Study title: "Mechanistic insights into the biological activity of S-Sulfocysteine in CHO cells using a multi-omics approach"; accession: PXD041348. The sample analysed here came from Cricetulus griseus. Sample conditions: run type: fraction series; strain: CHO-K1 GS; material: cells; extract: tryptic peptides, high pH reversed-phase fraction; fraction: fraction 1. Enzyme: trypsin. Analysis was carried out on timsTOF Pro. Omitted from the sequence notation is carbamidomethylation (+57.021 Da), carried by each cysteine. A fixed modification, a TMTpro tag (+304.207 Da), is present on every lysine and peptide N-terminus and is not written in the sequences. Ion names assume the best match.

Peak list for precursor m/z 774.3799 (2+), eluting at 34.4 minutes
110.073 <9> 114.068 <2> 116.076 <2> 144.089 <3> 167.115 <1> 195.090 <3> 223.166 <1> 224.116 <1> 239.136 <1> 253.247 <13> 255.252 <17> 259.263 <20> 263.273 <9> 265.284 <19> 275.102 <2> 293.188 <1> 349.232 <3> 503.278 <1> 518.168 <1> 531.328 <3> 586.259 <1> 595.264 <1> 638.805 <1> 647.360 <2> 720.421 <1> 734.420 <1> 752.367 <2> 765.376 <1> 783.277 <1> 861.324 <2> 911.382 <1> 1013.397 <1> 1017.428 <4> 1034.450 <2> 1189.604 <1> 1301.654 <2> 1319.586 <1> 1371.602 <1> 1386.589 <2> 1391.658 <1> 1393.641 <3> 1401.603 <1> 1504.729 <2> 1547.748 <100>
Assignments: {"531.328": "y5", "1017.428": "b7", "595.264": "b9++ +AT", "586.259": "b9-H2O++", "765.376": "prec-H2O++", "1547.748": "prec", "110.073": "immonium H"}
Sequences that fit: {"CAGGHDDATLAR": "low"}